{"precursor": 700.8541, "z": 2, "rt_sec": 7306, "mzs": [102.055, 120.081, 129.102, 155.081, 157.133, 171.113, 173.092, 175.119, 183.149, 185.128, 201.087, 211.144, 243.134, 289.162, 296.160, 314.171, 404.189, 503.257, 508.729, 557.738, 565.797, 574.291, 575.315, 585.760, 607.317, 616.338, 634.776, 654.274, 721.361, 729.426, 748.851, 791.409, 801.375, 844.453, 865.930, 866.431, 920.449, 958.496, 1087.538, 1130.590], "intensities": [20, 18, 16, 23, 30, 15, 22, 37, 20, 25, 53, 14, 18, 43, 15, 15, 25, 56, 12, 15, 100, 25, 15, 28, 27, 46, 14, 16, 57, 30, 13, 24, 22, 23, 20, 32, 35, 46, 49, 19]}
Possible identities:
* EALENDLIVDNR, probability 0.99
Monoisotopic mass: 1399.6943 Da | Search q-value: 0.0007 | Precursor neutral mass: 1399.694 Da
Ion assignments:
| m/z | ion |
|---|---|
| 175.119 | y1 |
| 289.162 | y2 |
| 404.189 | y3 |
| 503.257 | y4 |
| 616.338 | y5 |
| 729.426 | y6 |
| 844.453 | y7 |
| 958.496 | y8 |
| 1087.538 | y9 |
| 201.087 | b2 |
| 314.171 | b3 |
| 296.160 | b3-H2O |
| 654.274 | b6-H2O |
| 102.055 | a1 |
| 173.092 | a2 |
| 157.133 | int. AL-CO |
| 185.128 | int. AL |
| 243.134 | int. LE |

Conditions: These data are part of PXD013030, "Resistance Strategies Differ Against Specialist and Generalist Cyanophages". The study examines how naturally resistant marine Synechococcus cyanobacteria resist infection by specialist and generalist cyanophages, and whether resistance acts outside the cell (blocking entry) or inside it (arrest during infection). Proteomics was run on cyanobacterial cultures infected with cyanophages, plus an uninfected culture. Sample details: organism: Synechococcus; treatment: cyanophage infection. Proteins were cut into peptides with trypsin. Spectra were acquired by HCD fragmentation; the instrument was Q Exactive.